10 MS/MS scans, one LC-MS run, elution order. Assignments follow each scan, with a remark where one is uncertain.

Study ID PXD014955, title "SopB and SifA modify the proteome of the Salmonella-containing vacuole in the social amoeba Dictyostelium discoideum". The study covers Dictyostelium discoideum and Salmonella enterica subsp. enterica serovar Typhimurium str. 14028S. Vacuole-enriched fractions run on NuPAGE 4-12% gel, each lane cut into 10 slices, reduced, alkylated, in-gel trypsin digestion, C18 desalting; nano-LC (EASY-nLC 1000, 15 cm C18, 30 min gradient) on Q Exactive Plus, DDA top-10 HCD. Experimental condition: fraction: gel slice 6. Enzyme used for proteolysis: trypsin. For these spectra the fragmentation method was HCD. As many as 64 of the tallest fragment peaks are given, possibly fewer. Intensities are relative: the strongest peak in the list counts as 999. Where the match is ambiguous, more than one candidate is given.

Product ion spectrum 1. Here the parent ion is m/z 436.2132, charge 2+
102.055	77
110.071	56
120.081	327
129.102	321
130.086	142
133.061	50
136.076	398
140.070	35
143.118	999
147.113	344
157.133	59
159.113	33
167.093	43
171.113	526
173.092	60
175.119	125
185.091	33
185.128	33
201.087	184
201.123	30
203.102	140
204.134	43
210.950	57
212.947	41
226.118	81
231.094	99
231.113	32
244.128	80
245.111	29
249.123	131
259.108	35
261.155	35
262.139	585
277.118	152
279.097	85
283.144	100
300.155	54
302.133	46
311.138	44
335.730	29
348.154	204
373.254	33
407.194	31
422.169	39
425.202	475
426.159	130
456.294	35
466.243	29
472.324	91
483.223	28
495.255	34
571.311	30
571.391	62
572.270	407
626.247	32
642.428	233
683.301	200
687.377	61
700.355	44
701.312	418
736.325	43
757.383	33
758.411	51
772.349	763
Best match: VAEFYN(deam)K (0.99)
Mods: deamidation on N6; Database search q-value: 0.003; Residues whose order the peaks leave open: none
Interpreted peaks: imm. E at 102.06, imm. F at 120.08, y1-H2O at 129.10, y1-NH3 at 130.09, imm. Y at 136.08, a2 at 143.12, y1 at 147.11, b2 at 171.11, AE-CO internal at 173.09, AE internal at 201.09, y2-H2O at 244.13, y2-NH3 at 245.11, EF-CO internal at 249.12, EF-H2O internal at 259.11, y2 at 262.14, EF internal at 277.12, YN(deam) internal at 279.10, FY-CO internal at 283.14, b3 at 300.16, FY internal at 311.14, AEF internal at 348.15, y3-H2O at 407.19, y3 at 425.20, y4 at 572.27, y5-H2O at 683.30, y5 at 701.31, y6 at 772.35

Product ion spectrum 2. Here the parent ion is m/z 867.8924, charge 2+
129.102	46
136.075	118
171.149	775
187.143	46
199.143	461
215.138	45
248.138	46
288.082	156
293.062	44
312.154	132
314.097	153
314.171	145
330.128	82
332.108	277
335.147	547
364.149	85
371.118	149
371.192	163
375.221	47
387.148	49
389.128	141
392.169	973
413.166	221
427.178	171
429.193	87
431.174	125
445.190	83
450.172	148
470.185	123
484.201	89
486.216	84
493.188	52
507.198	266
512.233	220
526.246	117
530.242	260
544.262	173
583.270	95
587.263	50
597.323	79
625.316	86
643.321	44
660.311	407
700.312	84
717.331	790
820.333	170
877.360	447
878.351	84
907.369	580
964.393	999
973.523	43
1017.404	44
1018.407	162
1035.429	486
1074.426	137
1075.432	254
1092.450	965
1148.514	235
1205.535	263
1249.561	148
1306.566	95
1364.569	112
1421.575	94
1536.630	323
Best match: VVDDTIQSC(cam)PID(cam)C(cam)R (0.70); or anything else (0.30)
Interpreted peaks: a2 at 171.15, TI-CO internal at 187.14, b2 at 199.14, TI internal at 215.14, DDT-H2O internal at 314.10, b3 at 314.17, VDD internal at 330.13, DDT internal at 332.11, y2 at 335.15, b4 at 429.19, VDDT internal at 431.17, DDTI internal at 445.19, y3 at 507.20, b5-H2O at 512.23, b5 at 530.24, b6-H2O at 625.32, b6 at 643.32, y5 at 717.33, y6 at 877.36, y7 at 964.39, y8-NH3 at 1075.43, y8 at 1092.45, y9 at 1205.54, y12 at 1536.63

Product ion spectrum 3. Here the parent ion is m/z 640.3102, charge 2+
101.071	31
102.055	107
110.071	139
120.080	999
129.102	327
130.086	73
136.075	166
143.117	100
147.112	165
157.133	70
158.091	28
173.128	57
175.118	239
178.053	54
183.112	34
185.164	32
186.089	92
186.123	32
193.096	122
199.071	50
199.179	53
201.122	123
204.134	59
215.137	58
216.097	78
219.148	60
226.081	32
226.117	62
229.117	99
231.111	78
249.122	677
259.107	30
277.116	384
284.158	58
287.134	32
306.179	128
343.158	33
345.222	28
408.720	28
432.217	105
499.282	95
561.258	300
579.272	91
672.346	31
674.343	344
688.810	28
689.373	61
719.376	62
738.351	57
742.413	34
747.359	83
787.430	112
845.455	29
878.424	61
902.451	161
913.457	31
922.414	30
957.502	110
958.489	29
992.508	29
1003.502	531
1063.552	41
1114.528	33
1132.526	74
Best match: FETS(fo)LIEQER (0.90)
Mods: formylation on S4; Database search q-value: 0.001; Residues whose order the peaks leave open: F1-E2, Q8-E9
Interpreted peaks: imm. Q at 101.07, imm. E at 102.06, imm. F at 120.08, y1-NH3 at 158.09, y1 at 175.12, S(fo)L-CO internal at 201.12, S(fo)L internal at 229.12, a2 at 249.12, b2-H2O at 259.11, b2 at 277.12, y2-NH3 at 287.13, y3 at 432.22, y4 at 561.26, y5 at 674.34, y6 at 787.43, y7 at 902.45, y8 at 1003.50, y9-H2O at 1114.53

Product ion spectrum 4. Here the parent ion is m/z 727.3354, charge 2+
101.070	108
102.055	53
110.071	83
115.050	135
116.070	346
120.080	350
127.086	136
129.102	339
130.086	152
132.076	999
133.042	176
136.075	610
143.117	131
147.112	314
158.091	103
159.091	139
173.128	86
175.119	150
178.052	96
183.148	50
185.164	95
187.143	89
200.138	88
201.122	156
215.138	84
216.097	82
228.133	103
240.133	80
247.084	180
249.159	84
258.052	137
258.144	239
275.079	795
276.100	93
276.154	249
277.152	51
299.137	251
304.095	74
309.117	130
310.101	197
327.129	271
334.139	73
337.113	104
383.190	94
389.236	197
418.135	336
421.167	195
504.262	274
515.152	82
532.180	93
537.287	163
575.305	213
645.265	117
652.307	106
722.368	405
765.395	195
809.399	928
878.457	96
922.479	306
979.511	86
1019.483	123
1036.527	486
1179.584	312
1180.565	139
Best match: NC(cam)E(me)NLSFADIEK (0.90)
Mods: carbamidomethylation on C2 and methylation on E3; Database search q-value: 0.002; Residues whose order the peaks leave open: N1-C2
Interpreted peaks: imm. E at 102.06, imm. F at 120.08, y1-H2O at 129.10, y1-NH3 at 130.09, imm. C(cam) at 133.04, y1 at 147.11, LS-CO internal at 173.13, NL-CO internal at 200.14, LS internal at 201.12, NL internal at 228.13, a2 at 247.08, b2-NH3 at 258.05, y2-H2O at 258.14, b2 at 275.08, C(cam)E(me)-CO internal at 276.10, y2 at 276.15, C(cam)E(me) internal at 304.10, FAD internal at 334.14, y3 at 389.24, b3 at 418.14, SFAD internal at 421.17, y4 at 504.26, b4-NH3 at 515.15, b4 at 532.18, y5 at 575.31, b5 at 645.27, y6 at 722.37, y7 at 809.40, y8 at 922.48, y9 at 1036.53, y10 at 1179.58

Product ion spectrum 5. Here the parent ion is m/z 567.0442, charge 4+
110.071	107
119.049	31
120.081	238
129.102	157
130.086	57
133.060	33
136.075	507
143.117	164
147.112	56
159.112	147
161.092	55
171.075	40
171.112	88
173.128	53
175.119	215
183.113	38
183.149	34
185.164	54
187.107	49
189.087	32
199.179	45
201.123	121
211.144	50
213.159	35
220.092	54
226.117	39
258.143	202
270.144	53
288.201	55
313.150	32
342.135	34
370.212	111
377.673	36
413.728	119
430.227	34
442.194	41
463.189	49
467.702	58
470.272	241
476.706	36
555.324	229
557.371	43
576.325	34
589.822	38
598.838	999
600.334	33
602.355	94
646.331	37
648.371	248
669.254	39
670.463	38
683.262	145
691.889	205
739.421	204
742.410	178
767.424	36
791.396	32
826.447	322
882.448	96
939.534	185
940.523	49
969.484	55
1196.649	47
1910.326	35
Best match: ISDM(ox)YGVTSVSGILSHE(cam)LKR (0.50); or ISDM(ox)YGVTSVSGILSHELK(cam)R (0.20); or anything else (0.30)
Interpreted peaks for the first candidate: imm. H at 110.07, imm. Y at 136.08, GI-CO internal at 143.12, SV-CO internal at 159.11, TS-CO internal at 161.09, TS-H2O internal at 171.08, GI internal at 171.11, a2 at 173.13, y1 at 175.12, b2-H2O at 183.11, SV internal at 187.11, TS internal at 189.09, b2 at 201.12, GVT internal at 258.14, y5++ at 370.21, y6++ at 413.73, b4 at 463.19, y7++ at 470.27, y9++ at 555.32, y10++ at 598.84, y4 at 602.36, y11++ at 648.37, b6 at 683.26, y12++ at 691.89, y5 at 739.42, y13++ at 742.41, y6 at 826.45, y7 at 939.53

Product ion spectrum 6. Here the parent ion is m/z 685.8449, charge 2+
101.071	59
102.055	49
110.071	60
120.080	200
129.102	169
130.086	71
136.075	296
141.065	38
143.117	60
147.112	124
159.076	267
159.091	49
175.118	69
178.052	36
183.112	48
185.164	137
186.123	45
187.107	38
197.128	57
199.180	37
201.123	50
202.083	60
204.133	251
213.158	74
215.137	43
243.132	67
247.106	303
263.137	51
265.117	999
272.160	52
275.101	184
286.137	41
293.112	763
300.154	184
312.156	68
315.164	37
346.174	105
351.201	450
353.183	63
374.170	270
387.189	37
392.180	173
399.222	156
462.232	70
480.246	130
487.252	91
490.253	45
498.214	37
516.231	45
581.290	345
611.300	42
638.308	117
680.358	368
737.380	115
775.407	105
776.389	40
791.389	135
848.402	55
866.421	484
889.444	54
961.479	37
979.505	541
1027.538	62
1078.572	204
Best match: EYVLE(cam)VTEFGK (0.75); or anything else (0.25)
Interpreted peaks: a1 at 102.06, imm. F at 120.08, y1-H2O at 129.10, y1-NH3 at 130.09, imm. Y at 136.08, y1 at 147.11, VT-H2O internal at 183.11, VL-CO internal at 185.16, y2-H2O at 186.12, y2-NH3 at 187.11, VT internal at 201.12, y2 at 204.13, VL internal at 213.16, YV internal at 263.14, a2 at 265.12, LE(cam)-CO internal at 272.16, b2-H2O at 275.10, E(cam)V internal at 286.14, b2 at 293.11, LE(cam) internal at 300.15, y3 at 351.20, b3-H2O at 374.17, E(cam)VT internal at 387.19, b3 at 392.18, VLE(cam) internal at 399.22, y4-H2O at 462.23, y4 at 480.25, b4-H2O at 487.25, y8++ at 490.25, E(cam)VTE internal at 516.23, y5 at 581.29, y6 at 680.36, y7 at 866.42, y8 at 979.51, y9 at 1078.57

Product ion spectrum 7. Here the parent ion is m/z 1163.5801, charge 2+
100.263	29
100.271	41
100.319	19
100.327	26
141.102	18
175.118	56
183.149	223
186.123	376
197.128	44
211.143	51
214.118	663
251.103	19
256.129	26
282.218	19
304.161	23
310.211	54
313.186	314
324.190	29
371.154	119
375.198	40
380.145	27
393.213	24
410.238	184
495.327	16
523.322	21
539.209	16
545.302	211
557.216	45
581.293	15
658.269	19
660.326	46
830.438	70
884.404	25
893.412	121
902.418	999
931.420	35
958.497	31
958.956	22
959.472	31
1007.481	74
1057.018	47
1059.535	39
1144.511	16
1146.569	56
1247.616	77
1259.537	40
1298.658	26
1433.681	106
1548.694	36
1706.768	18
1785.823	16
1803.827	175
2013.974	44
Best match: (cam)-GVVPIPGTDGETSTQGLDGLAER (0.70); or anything else (0.30)
Interpreted peaks: y1 at 175.12, PI-CO internal at 183.15, a2 at 186.12, VP internal at 197.13, PI internal at 211.14, b2 at 214.12, PGT internal at 256.13, y2 at 304.16, VPI internal at 310.21, b3 at 313.19, PGTD internal at 371.15, y3 at 375.20, b4 at 410.24, a5 at 495.33, b5 at 523.32, y5 at 545.30, PGTDGE internal at 557.22, PIPGTD internal at 581.29, y6 at 660.33, y8 at 830.44, y18-H2O++ at 893.41, y18++ at 902.42, y9 at 958.50, y19++ at 958.96, y20++ at 1007.48, y21++ at 1057.02, y10 at 1059.54, y11 at 1146.57, y12 at 1247.62, y14 at 1433.68, y15 at 1548.69, y17 at 1706.77, y18-H2O at 1785.82, y18 at 1803.83, y20 at 2013.97

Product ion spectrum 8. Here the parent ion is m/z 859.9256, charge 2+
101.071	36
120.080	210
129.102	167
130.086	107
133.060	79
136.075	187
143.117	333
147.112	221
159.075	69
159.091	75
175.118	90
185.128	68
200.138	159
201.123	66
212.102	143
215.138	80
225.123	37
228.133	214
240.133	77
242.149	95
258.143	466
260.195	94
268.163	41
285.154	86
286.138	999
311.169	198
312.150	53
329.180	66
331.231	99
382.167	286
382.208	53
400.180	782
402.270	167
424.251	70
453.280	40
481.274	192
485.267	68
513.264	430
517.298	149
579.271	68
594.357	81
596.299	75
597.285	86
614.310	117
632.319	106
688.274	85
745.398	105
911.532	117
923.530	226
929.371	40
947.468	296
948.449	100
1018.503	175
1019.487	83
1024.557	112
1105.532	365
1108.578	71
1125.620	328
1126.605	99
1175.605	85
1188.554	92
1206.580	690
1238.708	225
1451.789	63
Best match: (fo)-SGLNITSASDLDDAAIK (0.75); or S(fo)GLNITSASDLDDAAIK (0.05); or anything else (0.20)
Interpreted peaks for the first candidate: y1-H2O at 129.10, y1-NH3 at 130.09, y1 at 147.11, SA internal at 159.08, AI internal at 185.13, LN-CO internal at 200.14, IT internal at 215.14, LN internal at 228.13, a3 at 258.14, y2 at 260.20, GLN internal at 285.15, b3 at 286.14, NIT-H2O internal at 311.17, NIT internal at 329.18, y3 at 331.23, b4-H2O at 382.17, b4 at 400.18, y4 at 402.27, a5 at 485.27, b5 at 513.26, y5 at 517.30, b6-H2O at 596.30, b6-NH3 at 597.29, b6 at 614.31, y6 at 632.32, y7 at 745.40, y9 at 947.47, y10 at 1018.50, y11 at 1105.53, y12-H2O at 1188.55, y12 at 1206.58

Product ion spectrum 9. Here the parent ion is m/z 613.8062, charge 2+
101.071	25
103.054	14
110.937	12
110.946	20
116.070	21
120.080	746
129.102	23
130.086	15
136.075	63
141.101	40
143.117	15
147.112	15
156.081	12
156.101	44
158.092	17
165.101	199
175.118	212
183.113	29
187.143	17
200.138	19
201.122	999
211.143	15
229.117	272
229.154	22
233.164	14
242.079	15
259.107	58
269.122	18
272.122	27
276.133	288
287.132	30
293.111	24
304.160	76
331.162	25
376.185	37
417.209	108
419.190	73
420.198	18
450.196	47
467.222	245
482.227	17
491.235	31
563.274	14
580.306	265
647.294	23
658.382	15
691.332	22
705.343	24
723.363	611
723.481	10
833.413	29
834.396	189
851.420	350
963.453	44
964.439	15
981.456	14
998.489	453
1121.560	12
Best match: DIFQE(me)IYER (0.90)
Mods: methylation on E5; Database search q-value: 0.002; Residues whose order the peaks leave open: D1-I2
Interpreted peaks: imm. Q at 101.07, imm. F at 120.08, imm. Y at 136.08, y1-NH3 at 158.09, y1 at 175.12, a2 at 201.12, b2 at 229.12, QE(me) internal at 272.12, FQ internal at 276.13, y2-NH3 at 287.13, YE internal at 293.11, y2 at 304.16, b3 at 376.19, y6-H2O++ at 417.21, FQE(me) internal at 419.19, y3-NH3 at 450.20, y3 at 467.22, y7-NH3++ at 491.24, y4-NH3 at 563.27, y4 at 580.31, b5 at 647.29, y5 at 723.36, y6-H2O at 833.41, y6-NH3 at 834.40, y6 at 851.42, y7-NH3 at 981.46, y7 at 998.49

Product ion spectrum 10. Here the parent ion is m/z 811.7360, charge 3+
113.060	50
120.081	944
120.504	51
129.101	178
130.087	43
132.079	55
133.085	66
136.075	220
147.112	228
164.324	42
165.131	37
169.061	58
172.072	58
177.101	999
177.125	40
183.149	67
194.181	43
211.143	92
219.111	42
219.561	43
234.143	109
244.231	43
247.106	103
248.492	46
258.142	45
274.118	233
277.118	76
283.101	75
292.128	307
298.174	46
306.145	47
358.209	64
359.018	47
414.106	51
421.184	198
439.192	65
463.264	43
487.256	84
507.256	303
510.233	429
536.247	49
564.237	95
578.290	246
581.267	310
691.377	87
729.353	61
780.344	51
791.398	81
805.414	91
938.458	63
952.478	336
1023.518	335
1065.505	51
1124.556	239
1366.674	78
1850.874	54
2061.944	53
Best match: (cam)-FSFAAPLFEGNATAFNLAC(cam)LSK (0.70); or anything else (0.30)
Interpreted peaks: imm. F at 120.08, y1-H2O at 129.10, y1-NH3 at 130.09, y1 at 147.11, GN internal at 172.07, a1 at 177.10, PL-CO internal at 183.15, PL internal at 211.14, FA internal at 219.11, y2 at 234.14, b2-H2O at 274.12, FE internal at 277.12, b2 at 292.13, SFA internal at 306.15, PLF internal at 358.21, b3-H2O at 421.18, b3 at 439.19, y4 at 507.26, b4 at 510.23, y5 at 578.29, b5 at 581.27, y6 at 691.38, b7 at 791.40, y7 at 805.41, b8 at 938.46, y8 at 952.48, y9 at 1023.52, y10 at 1124.56, y13 at 1366.67